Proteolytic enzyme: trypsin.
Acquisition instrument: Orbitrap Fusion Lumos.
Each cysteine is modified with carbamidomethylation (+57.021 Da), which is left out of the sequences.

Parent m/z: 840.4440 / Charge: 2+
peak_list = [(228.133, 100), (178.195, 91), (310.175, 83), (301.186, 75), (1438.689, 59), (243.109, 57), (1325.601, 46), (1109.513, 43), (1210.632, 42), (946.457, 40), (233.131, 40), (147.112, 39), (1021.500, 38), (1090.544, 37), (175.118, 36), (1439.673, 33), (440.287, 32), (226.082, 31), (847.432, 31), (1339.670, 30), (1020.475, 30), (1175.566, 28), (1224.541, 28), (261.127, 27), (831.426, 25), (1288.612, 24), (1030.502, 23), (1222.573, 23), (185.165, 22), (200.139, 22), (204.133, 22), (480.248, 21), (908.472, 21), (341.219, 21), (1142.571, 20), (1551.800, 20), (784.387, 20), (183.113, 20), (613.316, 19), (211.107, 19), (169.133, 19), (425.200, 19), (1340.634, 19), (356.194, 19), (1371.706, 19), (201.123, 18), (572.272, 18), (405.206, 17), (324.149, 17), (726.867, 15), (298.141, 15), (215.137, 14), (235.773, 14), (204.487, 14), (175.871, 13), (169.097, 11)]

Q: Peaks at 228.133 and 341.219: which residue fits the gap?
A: The distance between the peaks is 113.086, which fits the residue mass of leucine or isoleucine (L/I), 113.084.

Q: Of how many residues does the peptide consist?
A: 14 residues.

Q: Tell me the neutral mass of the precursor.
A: Evaluating 2 × (m/z − 1.00728) gives 1678.873 Da.

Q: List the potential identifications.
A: {"LNLESSKQELIDYK": 0.99}

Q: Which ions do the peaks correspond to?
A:
ion	m/z
y_1	147.112
a_2	200.139
b_2-NH3	211.107
b_2	228.133
y_2	310.175
b_3	341.219
y_3	425.200
prec-H2O++	831.426
y_7	908.472
y_10	1210.632
y_11	1339.670

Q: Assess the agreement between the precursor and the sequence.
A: A theoretical m/z of 840.4462 puts the error at -2.6 ppm.

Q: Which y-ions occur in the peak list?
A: y1, y2, y3, y7, y10 and y11.

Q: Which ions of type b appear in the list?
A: b2 and b3.